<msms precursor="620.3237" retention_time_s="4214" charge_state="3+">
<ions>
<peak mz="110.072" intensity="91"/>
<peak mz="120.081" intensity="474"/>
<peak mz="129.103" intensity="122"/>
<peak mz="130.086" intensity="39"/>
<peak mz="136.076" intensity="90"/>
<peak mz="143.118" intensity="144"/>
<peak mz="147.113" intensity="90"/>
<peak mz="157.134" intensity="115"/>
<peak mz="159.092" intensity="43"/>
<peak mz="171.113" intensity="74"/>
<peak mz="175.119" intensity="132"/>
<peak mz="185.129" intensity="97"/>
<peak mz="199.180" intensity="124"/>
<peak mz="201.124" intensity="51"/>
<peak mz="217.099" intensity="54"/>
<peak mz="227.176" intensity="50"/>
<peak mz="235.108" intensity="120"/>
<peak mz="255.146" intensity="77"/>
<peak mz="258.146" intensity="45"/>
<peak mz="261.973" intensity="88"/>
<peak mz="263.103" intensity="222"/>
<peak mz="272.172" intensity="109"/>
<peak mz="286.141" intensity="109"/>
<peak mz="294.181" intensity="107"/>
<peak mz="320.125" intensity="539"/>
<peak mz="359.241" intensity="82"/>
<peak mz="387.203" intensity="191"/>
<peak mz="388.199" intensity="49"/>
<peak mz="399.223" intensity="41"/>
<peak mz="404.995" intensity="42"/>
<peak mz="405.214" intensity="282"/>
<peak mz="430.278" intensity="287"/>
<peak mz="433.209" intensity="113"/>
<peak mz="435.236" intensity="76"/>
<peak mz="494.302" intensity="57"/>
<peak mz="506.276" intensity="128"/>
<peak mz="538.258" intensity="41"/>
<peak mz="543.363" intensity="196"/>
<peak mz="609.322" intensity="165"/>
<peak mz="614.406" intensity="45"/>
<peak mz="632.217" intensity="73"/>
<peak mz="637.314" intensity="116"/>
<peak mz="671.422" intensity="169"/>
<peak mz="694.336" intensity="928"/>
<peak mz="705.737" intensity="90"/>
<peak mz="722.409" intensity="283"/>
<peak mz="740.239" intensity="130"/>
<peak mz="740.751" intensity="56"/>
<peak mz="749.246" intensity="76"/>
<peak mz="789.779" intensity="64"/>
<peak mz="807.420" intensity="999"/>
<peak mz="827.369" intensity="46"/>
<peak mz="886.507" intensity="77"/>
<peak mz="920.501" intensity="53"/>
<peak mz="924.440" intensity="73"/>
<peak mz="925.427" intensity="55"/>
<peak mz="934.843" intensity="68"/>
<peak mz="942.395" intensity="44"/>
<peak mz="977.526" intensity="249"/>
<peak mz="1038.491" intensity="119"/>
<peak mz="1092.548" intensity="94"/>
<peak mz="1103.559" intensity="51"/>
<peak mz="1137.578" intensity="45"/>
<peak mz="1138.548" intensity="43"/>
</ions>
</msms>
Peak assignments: imm(H) (110.072) | imm(F) (120.081) | y1-H2O (129.103) | y1-NH3 (130.086) | y1 (147.113) | a2 (157.134) | b2 (185.129) | y2 (294.181) | b8 2+ (405.214) | y4 (494.302) | y5 (609.322) | y6 (722.409) | b9 (924.440) | b10 (1038.491) | y10 (1137.578)
Plausible peptides:
  IATGHELSDNVLDTVFK [99%]
Chemical formula: C82H131N21O28
Theoretical neutral mass: 1857.9472 Da
Bonds covered: 10 of 16
From protein: Calcium uptake protein 2, mitochondrial (micu2, Q1LYC5)
Organism: Danio rerio
Neutral mass: 1857.949 Da

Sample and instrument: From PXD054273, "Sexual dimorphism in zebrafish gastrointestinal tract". The sample originates from Danio rerio. Sample conditions: material: gastrointestinal tract. Protein digestion was performed with trypsin. Spectra were acquired by HCD fragmentation; the instrument was Q Exactive HF.